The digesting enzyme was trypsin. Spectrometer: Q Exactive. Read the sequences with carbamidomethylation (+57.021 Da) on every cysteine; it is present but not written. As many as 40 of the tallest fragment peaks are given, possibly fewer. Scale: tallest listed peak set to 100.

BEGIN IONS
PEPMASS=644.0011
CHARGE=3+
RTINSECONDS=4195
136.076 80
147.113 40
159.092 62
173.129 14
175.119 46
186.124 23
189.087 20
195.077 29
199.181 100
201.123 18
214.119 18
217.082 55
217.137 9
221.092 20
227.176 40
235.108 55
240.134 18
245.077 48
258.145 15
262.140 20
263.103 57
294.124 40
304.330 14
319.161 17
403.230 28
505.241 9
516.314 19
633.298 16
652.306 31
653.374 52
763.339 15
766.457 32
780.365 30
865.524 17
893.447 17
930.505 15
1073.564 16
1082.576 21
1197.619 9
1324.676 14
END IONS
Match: LLSEYGANGCVIHLVER
Conf.: 0.99
Modifications: only the fixed ones
Elemental formula: C84H136N24O26S
Monoisotopic mass: 1928.9778 Da
Explained intensity: 38%
Cleavages seen: 9 of 16
Precursor neutral mass: 1928.981 Da
Annotated peaks: 136.08 imm Y | 175.12 y1+ | 199.18 a2+ | 227.18 b2+ | 403.23 y3+ | 516.31 y4+ | 653.37 y5+ | 766.46 y6+ | 865.52 y7+ | 1082.58 y9+ | 1324.68 y12+